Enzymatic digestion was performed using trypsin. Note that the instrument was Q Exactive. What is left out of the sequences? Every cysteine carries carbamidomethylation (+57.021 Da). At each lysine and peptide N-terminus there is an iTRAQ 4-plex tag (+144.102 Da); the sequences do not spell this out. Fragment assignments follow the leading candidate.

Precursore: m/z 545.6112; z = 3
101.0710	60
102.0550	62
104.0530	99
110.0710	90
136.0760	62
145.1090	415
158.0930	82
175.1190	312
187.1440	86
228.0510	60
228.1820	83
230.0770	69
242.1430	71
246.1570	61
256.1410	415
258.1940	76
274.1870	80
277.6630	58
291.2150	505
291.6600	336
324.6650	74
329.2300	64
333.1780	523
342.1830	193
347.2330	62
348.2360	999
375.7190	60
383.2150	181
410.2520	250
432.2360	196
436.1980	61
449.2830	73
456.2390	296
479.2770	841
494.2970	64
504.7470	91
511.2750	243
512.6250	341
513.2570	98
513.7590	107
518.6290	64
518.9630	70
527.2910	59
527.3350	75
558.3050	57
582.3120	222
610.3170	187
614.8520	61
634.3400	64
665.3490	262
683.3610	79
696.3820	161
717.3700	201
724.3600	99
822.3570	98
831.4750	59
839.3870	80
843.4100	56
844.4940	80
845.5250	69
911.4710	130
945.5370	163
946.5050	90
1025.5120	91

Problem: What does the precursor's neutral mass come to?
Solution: Computed: 1633.812 Da. Method: (m/z − 1.00728) × 3.

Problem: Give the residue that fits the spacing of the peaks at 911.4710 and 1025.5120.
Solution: A residue mass of 114.0429, that of asparagine (N), matches the observed gap of 114.0410.

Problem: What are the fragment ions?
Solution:
101.0710: imm(Q)
104.0530: imm(M)
110.0710: imm(H)
145.1090: whole tag
230.0770: int(DN)
246.1570: b1
256.1410: b3++
274.1870: y1-NH3
291.2150: y1
291.6600: b4++
333.1780: b5-H2O++
342.1830: b5++
348.2360: y2
383.2150: b2
456.2390: b7++
479.2770: y3
504.7470: b8-NH3++
511.2750: b3
513.2570: b8++
513.7590: b8++ 13C
582.3120: b4
610.3170: y4
665.3490: b5-H2O
683.3610: b5
724.3600: y5
822.3570: y6-NH3
839.3870: y6
911.4710: b7
1025.5120: b8

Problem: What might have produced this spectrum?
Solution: THQATLDNMMGK
ID confidence: confident